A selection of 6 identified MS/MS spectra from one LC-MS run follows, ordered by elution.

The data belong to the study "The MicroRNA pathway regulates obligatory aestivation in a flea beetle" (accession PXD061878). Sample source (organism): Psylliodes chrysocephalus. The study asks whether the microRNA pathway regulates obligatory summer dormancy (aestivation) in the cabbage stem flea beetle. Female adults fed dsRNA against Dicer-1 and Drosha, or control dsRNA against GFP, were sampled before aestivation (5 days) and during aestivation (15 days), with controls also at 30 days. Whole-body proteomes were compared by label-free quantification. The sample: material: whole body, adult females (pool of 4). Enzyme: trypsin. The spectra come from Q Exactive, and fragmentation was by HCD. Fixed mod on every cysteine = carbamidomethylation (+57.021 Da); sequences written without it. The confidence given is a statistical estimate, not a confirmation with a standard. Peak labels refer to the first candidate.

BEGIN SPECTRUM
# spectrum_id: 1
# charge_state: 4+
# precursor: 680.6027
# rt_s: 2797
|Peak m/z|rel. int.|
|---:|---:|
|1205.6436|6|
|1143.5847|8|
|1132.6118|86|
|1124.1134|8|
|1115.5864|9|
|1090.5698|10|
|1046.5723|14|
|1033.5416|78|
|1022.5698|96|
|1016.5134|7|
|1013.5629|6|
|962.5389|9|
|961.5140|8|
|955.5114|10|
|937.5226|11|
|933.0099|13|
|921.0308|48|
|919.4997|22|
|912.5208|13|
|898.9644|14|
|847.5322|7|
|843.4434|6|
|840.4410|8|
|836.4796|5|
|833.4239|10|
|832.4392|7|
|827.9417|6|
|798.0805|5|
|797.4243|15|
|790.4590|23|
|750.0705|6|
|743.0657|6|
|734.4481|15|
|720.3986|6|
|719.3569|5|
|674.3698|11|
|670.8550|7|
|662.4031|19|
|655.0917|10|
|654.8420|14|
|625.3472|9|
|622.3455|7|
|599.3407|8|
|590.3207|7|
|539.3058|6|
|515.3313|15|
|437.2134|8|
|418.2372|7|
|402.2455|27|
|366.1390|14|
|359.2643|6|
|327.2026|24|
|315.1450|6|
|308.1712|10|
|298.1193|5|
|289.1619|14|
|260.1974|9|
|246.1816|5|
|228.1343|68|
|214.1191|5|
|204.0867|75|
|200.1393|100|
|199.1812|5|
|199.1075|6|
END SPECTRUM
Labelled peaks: {"HexNAc": 204.0867, "y2": 246.1816, "b3": 308.1712, "y3": 359.2643, "HexHexNAc": 366.1390, "b4": 437.2134, "y6": 734.4481, "y7": 847.5322, "Y0^2": 921.0308, "Y1^2": 1022.5698, "Y2^2": 1124.1134}
Candidates:
1) AVHEKLNTTIFLDLVK carrying about 876 Da of N-glycan of unsettled composition, taking the precursor as the M+2 isotope peak | 90%

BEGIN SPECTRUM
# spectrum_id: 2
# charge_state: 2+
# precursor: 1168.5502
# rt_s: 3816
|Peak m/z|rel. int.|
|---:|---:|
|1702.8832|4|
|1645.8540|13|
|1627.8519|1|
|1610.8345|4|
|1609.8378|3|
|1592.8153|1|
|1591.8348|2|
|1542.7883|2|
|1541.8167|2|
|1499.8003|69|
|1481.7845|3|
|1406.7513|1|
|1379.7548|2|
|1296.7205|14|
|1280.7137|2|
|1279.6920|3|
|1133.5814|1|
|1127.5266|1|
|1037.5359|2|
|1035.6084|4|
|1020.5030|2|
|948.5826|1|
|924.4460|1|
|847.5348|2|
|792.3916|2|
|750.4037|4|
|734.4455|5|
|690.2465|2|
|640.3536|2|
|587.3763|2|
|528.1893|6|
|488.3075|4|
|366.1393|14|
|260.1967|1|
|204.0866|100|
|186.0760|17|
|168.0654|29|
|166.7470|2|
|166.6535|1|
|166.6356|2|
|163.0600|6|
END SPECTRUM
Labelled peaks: {"HexNAc-2H2O": 168.0654, "HexNAc-H2O": 186.0760, "HexNAc": 204.0866, "y2": 260.1967, "HexHexNAc": 366.1393, "y4": 488.3075, "Hex2HexNAc": 528.1893, "y5": 587.3763, "y6": 734.4455, "Y1^2": 750.4037, "b7-NH3": 792.3916, "y7": 847.5348, "b8": 924.4460, "y8": 948.5826, "b9-NH3": 1020.5030, "y9": 1035.6084, "b9": 1037.5359, "b10-NH3": 1133.5814, "Y0": 1296.7205, "Y1": 1499.8003, "Y1+Fuc": 1645.8540, "Y2": 1702.8832}
Candidates:
1) FN(HexNAc2Hex3Fuc1)STLFVDIIK picked at isotope +1 | 90%
Mods: an N-glycan of composition HexNAc2Hex3Fuc1 on N2
Molecular formula: C102H163N15O46
Intensity explained: 87%
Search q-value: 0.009
Protein match: Uncharacterized protein (PSYICH_LOCUS2365, A0A9P0CK82)
Protein's organism: Psylliodes chrysocephalus

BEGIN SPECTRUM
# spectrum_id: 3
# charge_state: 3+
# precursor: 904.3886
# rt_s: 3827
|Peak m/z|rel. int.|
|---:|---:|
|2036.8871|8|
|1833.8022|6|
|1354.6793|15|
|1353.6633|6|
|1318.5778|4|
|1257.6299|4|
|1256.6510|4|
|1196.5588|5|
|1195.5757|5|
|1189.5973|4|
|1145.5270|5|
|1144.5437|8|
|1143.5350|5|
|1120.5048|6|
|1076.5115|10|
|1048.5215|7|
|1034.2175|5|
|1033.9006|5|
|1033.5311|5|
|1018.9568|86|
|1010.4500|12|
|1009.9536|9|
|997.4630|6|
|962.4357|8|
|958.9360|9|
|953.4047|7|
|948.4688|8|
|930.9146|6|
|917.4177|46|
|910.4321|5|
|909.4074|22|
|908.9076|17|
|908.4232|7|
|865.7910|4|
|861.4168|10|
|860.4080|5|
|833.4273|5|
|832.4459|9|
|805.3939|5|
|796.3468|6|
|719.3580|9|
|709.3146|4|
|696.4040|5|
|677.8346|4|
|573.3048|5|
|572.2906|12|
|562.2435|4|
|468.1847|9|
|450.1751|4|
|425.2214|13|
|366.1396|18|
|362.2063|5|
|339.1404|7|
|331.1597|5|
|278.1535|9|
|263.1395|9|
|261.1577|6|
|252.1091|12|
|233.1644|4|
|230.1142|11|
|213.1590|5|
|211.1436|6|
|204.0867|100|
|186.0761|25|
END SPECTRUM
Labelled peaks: {"HexNAc-H2O": 186.0761, "HexNAc": 204.0867, "internal IF-CO": 233.1644, "b3": 252.1091, "internal IF": 261.1577, "y2": 278.1535, "b4": 339.1404, "HexHexNAc": 366.1396, "y3": 425.2214, "b5-H2O": 450.1751, "b5": 468.1847, "y4": 572.2906, "y5": 719.3580, "y6": 832.4459, "Y0^2": 917.4177, "Y1^2": 1018.9568, "y8": 1048.5215, "Y2^2": 1120.5048, "y9": 1195.5757, "Y1": 2036.8871}
Candidates:
1) GGHSEGNFTDIFFFMK, glycosylated (about 876 Da of glycan, composition uncertain), taking the precursor as the M+1 isotope peak | 90%

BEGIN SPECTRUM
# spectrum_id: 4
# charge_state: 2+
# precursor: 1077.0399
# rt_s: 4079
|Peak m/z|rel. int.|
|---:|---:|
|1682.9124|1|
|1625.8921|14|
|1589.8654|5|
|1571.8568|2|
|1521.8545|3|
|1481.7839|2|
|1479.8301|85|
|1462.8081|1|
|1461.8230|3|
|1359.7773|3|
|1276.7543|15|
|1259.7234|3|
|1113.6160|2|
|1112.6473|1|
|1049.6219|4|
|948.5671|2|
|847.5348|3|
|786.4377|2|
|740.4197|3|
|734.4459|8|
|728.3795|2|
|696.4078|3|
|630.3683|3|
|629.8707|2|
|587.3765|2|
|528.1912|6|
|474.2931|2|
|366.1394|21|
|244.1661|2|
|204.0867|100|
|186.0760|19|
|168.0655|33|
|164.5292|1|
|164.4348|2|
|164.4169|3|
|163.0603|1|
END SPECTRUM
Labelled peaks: {"HexNAc-2H2O": 168.0655, "HexNAc-H2O": 186.0760, "HexNAc": 204.0867, "HexHexNAc": 366.1394, "y4": 474.2931, "Hex2HexNAc": 528.1912, "y5": 587.3765, "y6": 734.4459, "Y1^2": 740.4197, "b7-NH3": 786.4377, "y7": 847.5348, "y8": 948.5671, "y9": 1049.6219, "b10-H2O": 1112.6473, "b10-NH3": 1113.6160, "Y0": 1276.7543, "Y1": 1479.8301, "Y1+Fuc": 1625.8921, "Y2": 1682.9124}
Candidates:
1) LN(HexNAc2Hex2Fuc1)TTIFLDLVK | 90%
Mods: an N-glycan of composition HexNAc2Hex2Fuc1 on N2
Molecular formula: C94H157N15O41
Intensity explained: 89%
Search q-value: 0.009
Protein match: Uncharacterized protein (PSYICH_LOCUS2975, A0A9P0CKX7)
Protein's organism: Psylliodes chrysocephalus

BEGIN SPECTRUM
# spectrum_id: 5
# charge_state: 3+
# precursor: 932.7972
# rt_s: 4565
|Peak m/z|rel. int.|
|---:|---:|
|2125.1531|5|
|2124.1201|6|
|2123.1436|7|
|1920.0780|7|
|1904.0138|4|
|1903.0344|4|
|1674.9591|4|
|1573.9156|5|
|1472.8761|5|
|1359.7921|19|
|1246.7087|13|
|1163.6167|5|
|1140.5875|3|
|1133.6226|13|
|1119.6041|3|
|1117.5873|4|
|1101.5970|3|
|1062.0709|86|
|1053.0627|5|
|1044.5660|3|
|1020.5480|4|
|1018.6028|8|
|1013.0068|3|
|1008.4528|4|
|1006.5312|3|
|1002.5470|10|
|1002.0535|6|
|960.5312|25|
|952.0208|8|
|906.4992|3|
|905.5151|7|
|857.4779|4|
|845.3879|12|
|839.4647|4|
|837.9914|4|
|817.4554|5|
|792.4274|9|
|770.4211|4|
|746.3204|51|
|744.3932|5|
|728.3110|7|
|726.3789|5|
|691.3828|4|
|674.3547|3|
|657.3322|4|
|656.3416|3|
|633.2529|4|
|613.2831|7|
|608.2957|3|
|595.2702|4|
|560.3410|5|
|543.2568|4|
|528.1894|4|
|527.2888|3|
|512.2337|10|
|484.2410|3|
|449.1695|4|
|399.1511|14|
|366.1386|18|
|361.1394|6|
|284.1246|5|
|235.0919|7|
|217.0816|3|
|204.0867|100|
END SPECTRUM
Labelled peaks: {"HexNAc": 204.0867, "HexHexNAc": 366.1386, "Hex2HexNAc": 528.1894, "b5-H2O": 543.2568, "y5": 560.3410, "b6-H2O": 656.3416, "b6-NH3": 657.3322, "b6": 674.3547, "y6": 691.3828, "b7-NH3": 770.4211, "y7": 792.4274, "y15^2": 837.9914, "y8": 905.5151, "Y0^2": 960.5312, "y9": 1018.6028, "Y1^2": 1062.0709, "y10": 1133.6226, "Y2^2": 1163.6167, "y11": 1246.7087, "y12": 1359.7921, "y13": 1472.8761, "y14": 1573.9156, "y15": 1674.9591, "Y0": 1920.0780, "Y1": 2123.1436}
Candidates:
1) MNTTILLDIITMGDKIK carrying about 876 Da of N-glycan of unsettled composition | 90%

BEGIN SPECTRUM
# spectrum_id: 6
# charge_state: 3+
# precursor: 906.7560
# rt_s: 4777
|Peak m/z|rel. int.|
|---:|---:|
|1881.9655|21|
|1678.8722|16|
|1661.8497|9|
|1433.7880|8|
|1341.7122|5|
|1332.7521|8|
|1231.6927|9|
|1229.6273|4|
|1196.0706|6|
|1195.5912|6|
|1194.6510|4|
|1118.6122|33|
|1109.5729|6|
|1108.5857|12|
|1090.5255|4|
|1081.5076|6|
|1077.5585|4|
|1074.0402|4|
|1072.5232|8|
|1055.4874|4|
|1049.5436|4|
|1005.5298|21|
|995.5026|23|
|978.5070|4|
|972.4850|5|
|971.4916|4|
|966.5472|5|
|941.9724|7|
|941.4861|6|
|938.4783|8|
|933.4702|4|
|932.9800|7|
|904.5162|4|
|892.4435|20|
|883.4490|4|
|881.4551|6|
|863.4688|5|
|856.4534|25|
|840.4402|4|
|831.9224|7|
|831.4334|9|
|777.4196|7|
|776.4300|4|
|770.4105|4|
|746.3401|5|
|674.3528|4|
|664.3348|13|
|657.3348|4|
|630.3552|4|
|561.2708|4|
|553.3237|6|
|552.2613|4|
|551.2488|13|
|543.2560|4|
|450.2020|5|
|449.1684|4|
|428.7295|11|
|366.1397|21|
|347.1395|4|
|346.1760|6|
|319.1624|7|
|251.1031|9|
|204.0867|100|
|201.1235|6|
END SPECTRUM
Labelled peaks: {"HexNAc": 204.0867, "y3": 319.1624, "b3": 347.1395, "HexHexNAc": 366.1397, "y4": 450.2020, "b5-H2O": 543.2560, "y5": 551.2488, "b5": 561.2708, "b6-NH3": 657.3348, "y6": 664.3348, "b6": 674.3528, "b7-NH3": 770.4105, "y7": 777.4196, "y8": 892.4435, "Y1^2": 941.4861, "y9": 1005.5298, "y10": 1118.6122, "y11": 1231.6927, "y12": 1332.7521, "y13": 1433.7880, "Y0": 1678.8722, "Y1": 1881.9655}
Candidates:
1) MNTTILLDIITMGDK carrying about 1038 Da of N-glycan of unsettled composition, taking the precursor as the M+1 isotope peak | 90%